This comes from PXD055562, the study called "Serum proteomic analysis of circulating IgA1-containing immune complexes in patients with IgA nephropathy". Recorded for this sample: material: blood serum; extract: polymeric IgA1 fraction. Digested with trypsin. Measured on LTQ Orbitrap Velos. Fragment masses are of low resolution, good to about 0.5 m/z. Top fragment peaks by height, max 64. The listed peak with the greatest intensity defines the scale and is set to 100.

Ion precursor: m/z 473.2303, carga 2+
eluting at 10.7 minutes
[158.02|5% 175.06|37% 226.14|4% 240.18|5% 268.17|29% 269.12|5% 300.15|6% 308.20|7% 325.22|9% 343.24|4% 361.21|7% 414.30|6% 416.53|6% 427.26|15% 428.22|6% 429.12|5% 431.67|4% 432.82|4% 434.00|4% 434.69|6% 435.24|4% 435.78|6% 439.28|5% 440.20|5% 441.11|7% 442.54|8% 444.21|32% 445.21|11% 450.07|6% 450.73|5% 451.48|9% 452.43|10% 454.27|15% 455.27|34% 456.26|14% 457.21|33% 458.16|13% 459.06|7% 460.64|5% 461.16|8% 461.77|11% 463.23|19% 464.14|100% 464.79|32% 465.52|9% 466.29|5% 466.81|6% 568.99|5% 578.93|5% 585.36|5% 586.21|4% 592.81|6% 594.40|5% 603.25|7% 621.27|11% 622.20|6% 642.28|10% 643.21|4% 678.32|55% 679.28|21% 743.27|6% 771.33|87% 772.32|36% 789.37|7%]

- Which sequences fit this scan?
  SSQGQPWR (98%)

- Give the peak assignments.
  m/z 175.06: y1 or b2
m/z 361.21: y2
m/z 440.20: y3-H2O
m/z 458.16: y3
m/z 464.14: parent-H2O++
m/z 585.36: b6
m/z 743.27: a7
m/z 771.33: y6
m/z 772.32: y6 isotope

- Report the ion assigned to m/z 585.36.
  The signal at m/z 585.36 corresponds to b6, namely the first 6 residues (SSQGQP), charge 1+.

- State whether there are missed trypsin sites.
  The peptide contains none.

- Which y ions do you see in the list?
  y2, y3 and y6.